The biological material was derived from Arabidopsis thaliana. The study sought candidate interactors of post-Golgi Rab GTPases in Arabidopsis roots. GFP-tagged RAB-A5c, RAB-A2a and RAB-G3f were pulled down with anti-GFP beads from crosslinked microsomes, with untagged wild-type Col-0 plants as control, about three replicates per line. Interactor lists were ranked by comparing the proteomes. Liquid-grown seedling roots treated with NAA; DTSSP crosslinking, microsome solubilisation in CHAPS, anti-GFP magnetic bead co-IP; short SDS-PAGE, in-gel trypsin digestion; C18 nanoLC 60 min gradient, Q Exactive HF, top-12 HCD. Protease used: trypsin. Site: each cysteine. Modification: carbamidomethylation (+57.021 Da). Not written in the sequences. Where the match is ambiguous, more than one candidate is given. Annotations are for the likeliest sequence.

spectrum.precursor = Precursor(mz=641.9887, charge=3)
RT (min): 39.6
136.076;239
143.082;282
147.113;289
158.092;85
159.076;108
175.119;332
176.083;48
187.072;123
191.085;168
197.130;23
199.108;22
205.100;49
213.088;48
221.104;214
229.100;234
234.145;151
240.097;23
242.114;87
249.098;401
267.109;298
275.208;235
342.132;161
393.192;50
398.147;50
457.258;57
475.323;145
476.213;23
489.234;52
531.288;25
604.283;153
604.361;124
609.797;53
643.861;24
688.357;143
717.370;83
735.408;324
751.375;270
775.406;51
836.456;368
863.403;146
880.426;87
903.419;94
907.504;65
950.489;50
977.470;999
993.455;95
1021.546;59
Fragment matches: 147.113 y_1 | 275.208 y_2 | 475.323 y_4 | 604.361 y_5 | 735.408 y_6 | 836.456 y_7 | 907.504 y_8 | 1021.546 y_9 | 476.213 b_4 | 604.283 b_5 | 717.370 b_6 | 903.419 b_8 | 880.426 b_16-H2O 2+ | 191.085 a_2
Suggested sequence: SMKEQLGENATMESIKK [99%]
Chemical formula: C79H138N22O29S2; Monoisotopic mass: 1922.9441 Da; Mass error: +0.1 ppm; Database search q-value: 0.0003; Precursor neutral mass: 1922.944 Da